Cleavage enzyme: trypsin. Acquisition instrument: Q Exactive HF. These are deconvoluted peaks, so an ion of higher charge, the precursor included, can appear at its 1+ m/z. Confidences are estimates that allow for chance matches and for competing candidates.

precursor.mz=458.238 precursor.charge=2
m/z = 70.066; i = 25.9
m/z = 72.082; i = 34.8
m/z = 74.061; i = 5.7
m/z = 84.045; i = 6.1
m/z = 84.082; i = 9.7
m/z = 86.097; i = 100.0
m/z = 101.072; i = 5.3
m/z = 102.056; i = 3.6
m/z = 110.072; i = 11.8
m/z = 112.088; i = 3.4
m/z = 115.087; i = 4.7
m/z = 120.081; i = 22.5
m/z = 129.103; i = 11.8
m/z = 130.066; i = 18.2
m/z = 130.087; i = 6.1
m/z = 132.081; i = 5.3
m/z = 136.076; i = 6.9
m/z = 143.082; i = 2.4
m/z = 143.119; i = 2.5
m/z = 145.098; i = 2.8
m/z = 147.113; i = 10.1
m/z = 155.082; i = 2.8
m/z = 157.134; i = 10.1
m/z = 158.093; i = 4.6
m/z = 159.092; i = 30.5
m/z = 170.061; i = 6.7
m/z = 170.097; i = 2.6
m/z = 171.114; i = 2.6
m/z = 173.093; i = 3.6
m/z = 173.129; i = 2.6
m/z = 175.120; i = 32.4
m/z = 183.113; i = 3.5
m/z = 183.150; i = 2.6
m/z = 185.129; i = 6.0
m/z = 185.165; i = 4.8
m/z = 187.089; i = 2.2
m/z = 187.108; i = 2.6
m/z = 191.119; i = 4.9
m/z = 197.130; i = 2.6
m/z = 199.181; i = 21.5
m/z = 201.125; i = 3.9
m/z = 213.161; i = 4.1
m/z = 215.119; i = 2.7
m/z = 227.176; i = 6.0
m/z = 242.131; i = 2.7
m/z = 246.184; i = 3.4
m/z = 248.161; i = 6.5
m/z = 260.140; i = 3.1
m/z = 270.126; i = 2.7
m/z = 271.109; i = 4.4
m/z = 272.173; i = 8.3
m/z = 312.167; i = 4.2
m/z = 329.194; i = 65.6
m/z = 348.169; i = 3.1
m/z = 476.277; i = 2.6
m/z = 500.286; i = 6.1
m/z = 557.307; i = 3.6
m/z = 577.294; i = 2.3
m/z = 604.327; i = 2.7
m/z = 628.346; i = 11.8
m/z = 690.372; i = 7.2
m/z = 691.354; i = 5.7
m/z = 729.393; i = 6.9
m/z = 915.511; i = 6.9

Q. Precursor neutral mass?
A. 914.461 Da, the result of (m/z minus 1.00728) times 2.

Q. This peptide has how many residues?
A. The peptide is 8 residues long.

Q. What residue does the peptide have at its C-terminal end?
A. Arginine [R].

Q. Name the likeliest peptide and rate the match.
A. {"WTALDPGR": "99%"}

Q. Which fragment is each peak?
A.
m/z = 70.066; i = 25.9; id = imm(P)
m/z = 72.082; i = 34.8; id = unknown
m/z = 74.061; i = 5.7; id = imm(T)
m/z = 84.045; i = 6.1; id = unknown
m/z = 84.082; i = 9.7; id = unknown
m/z = 86.097; i = 100.0; id = imm(L/I)
m/z = 101.072; i = 5.3; id = unknown
m/z = 102.056; i = 3.6; id = unknown
m/z = 110.072; i = 11.8; id = unknown
m/z = 112.088; i = 3.4; id = imm(R-NH3)
m/z = 115.087; i = 4.7; id = unknown
m/z = 120.081; i = 22.5; id = unknown
m/z = 129.103; i = 11.8; id = unknown
m/z = 130.066; i = 18.2; id = unknown
m/z = 130.087; i = 6.1; id = unknown
m/z = 132.081; i = 5.3; id = unknown
m/z = 136.076; i = 6.9; id = unknown
m/z = 143.082; i = 2.4; id = unknown
m/z = 143.119; i = 2.5; id = unknown
m/z = 145.098; i = 2.8; id = internal TA-CO
m/z = 147.113; i = 10.1; id = unknown
m/z = 155.082; i = 2.8; id = internal PG
m/z = 157.134; i = 10.1; id = internal AL-CO
m/z = 158.093; i = 4.6; id = y1-NH3
m/z = 159.092; i = 30.5; id = imm(W)
m/z = 170.061; i = 6.7; id = unknown
m/z = 170.097; i = 2.6; id = unknown
m/z = 171.114; i = 2.6; id = unknown
m/z = 173.093; i = 3.6; id = internal TA
m/z = 173.129; i = 2.6; id = unknown
m/z = 175.120; i = 32.4; id = y1
m/z = 183.113; i = 3.5; id = unknown
m/z = 183.150; i = 2.6; id = unknown
m/z = 185.129; i = 6.0; id = internal AL
m/z = 185.165; i = 4.8; id = unknown
m/z = 187.089; i = 2.2; id = unknown
m/z = 187.108; i = 2.6; id = unknown
m/z = 191.119; i = 4.9; id = unknown
m/z = 197.130; i = 2.6; id = unknown
m/z = 199.181; i = 21.5; id = unknown
m/z = 201.125; i = 3.9; id = unknown
m/z = 213.161; i = 4.1; id = unknown
m/z = 215.119; i = 2.7; id = unknown
m/z = 227.176; i = 6.0; id = unknown
m/z = 242.131; i = 2.7; id = unknown
m/z = 246.184; i = 3.4; id = unknown
m/z = 248.161; i = 6.5; id = unknown
m/z = 260.140; i = 3.1; id = a2
m/z = 270.126; i = 2.7; id = b2-H2O
m/z = 271.109; i = 4.4; id = unknown
m/z = 272.173; i = 8.3; id = unknown
m/z = 312.167; i = 4.2; id = y3-NH3
m/z = 329.194; i = 65.6; id = y3
m/z = 348.169; i = 3.1; id = unknown
m/z = 476.277; i = 2.6; id = unknown
m/z = 500.286; i = 6.1; id = unknown
m/z = 557.307; i = 3.6; id = y5
m/z = 577.294; i = 2.3; id = unknown
m/z = 604.327; i = 2.7; id = unknown
m/z = 628.346; i = 11.8; id = y6
m/z = 690.372; i = 7.2; id = unknown
m/z = 691.354; i = 5.7; id = unknown
m/z = 729.393; i = 6.9; id = y7
m/z = 915.511; i = 6.9; id = unknown

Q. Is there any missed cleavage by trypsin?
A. No.